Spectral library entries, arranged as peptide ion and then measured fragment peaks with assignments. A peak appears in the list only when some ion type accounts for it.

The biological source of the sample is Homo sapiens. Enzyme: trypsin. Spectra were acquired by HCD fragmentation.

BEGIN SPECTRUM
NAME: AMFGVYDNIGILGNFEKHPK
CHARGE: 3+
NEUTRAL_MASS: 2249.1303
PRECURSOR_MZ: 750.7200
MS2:
m/z 102.055 intensité 4.4 imm E
m/z 104.053 intensité 3.7 imm M
m/z 110.072 intensité 21.7 imm H
m/z 120.081 intensité 100.0 imm F
m/z 129.103 intensité 44.5 y1-H2O
m/z 136.076 intensité 34.9 imm Y
m/z 147.113 intensité 5.1 y1
m/z 175.090 intensité 58.2 a2
m/z 177.102 intensité 3.5 internal FG-CO
m/z 203.085 intensité 36.2 b2
m/z 205.097 intensité 17.7 internal FG
m/z 228.136 intensité 3.4 internal NI
m/z 244.166 intensité 25.8 y2
m/z 279.116 intensité 3.4 internal MF
m/z 304.166 intensité 12.8 internal FGV
m/z 350.154 intensité 4.1 b3
m/z 381.226 intensité 8.4 y3
m/z 393.141 intensité 3.6 internal YDN
m/z 620.348 intensité 4.1 y11++
m/z 733.909 intensité 5.3 y13++
m/z 734.408 intensité 8.7 y13++ M+1
m/z 791.424 intensité 16.3 y14++
m/z 872.956 intensité 67.3 y15++
m/z 922.485 intensité 10.3 y16++
m/z 951.001 intensité 34.4 y17++
m/z 956.501 intensité 17.7 y8
m/z 1024.535 intensité 35.2 y18++
m/z 1069.577 intensité 20.2 y9
m/z 1239.683 intensité 31.4 y11
m/z 1352.761 intensité 4.2 y12
END SPECTRUM
Conf.: 99%

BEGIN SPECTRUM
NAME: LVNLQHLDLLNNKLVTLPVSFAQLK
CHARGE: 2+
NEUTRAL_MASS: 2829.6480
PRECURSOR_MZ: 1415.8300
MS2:
m/z 327.202 intensité 9.0 b3
m/z 371.230 intensité 3.6 y3-NH3
m/z 388.258 intensité 4.3 y3
m/z 440.287 intensité 4.5 b4
m/z 459.294 intensité 11.9 y4
m/z 568.352 intensité 4.4 b5
m/z 606.364 intensité 5.4 y5
m/z 630.329 intensité 12.1 internal PVSFAQ
m/z 677.410 intensité 4.0 a6
m/z 693.395 intensité 28.2 y6
m/z 705.407 intensité 11.9 b6
m/z 818.494 intensité 14.2 b7
m/z 889.515 intensité 100.0 y8
m/z 933.515 intensité 37.0 b8
m/z 1002.603 intensité 19.0 y9
m/z 1046.604 intensité 15.9 b9
m/z 1103.648 intensité 34.6 y10
m/z 1132.166 intensité 16.0 y20++
m/z 1159.688 intensité 13.9 b10
m/z 1202.718 intensité 16.2 y11
m/z 1273.725 intensité 9.9 b11
m/z 1286.248 intensité 13.0 b23++
m/z 1309.750 intensité 4.6 y23++
m/z 1315.805 intensité 11.1 y12
m/z 1334.270 intensité 4.4 b24-NH3++
m/z 1342.782 intensité 15.5 b24++
m/z 1387.779 intensité 12.2 b12
m/z 1406.834 intensité 14.4 precursor-H2O++
m/z 1407.326 intensité 30.4 precursor-NH3++
m/z 1515.869 intensité 4.3 b13
m/z 1516.881 intensité 6.3 b13 M+1
m/z 1628.945 intensité 6.1 b14
m/z 1671.976 intensité 11.2 y15
m/z 1728.019 intensité 14.2 b15
m/z 1898.139 intensité 10.3 y17
m/z 1925.137 intensité 4.3 b17-NH3
m/z 1942.134 intensité 28.0 b17
m/z 2013.175 intensité 5.2 y18
END SPECTRUM
Conf.: 99%

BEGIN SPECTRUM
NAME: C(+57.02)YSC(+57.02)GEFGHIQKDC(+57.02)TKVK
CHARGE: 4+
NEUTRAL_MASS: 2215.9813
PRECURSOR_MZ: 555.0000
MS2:
m/z 102.055 intensité 6.6 imm E
m/z 110.072 intensité 17.3 imm H
m/z 120.081 intensité 16.4 imm F
m/z 129.103 intensité 52.4 y1-H2O
m/z 130.086 intensité 10.8 y1-NH3
m/z 133.043 intensité 39.9 a1
m/z 136.076 intensité 29.3 imm Y
m/z 147.113 intensité 15.1 y1
m/z 195.088 intensité 6.8 internal GH
m/z 205.097 intensité 11.2 internal FG
m/z 220.075 intensité 10.0 internal SC(+57.02)-CO
m/z 246.182 intensité 7.9 y2
m/z 248.070 intensité 22.6 internal SC(+57.02)
m/z 296.107 intensité 100.0 a2
m/z 324.101 intensité 16.4 b2
m/z 393.123 intensité 6.0 b3-H2O
m/z 411.133 intensité 8.4 b3
m/z 434.134 intensité 6.9 internal SC(+57.02)GE
m/z 487.594 intensité 16.9 y12+++
m/z 528.221 intensité 6.0 b13+++
m/z 549.618 intensité 9.9 y14+++
m/z 549.951 intensité 16.2 y14+++ M+1
m/z 550.499 intensité 6.5 precursor-H2O++++
m/z 550.750 intensité 26.3 precursor-NH3++++
m/z 551.000 intensité 13.9 precursor-NH3++++ M+1
m/z 560.314 intensité 5.5 y9++
m/z 602.960 intensité 18.5 y15+++
m/z 603.293 intensité 23.2 y15+++ M+1
m/z 628.845 intensité 10.9 y10++
m/z 631.971 intensité 14.5 y16+++
m/z 632.305 intensité 21.3 y16+++ M+1
m/z 635.355 intensité 6.2 y5
m/z 657.353 intensité 14.3 y11++
m/z 730.888 intensité 29.1 y12++
m/z 750.380 intensité 7.2 y6
m/z 795.410 intensité 9.4 y13++
m/z 814.913 intensité 9.3 y14-H2O++
m/z 823.921 intensité 68.4 y14++
m/z 903.933 intensité 6.0 y15++
m/z 947.448 intensité 7.7 y16++
END SPECTRUM
Conf.: 90%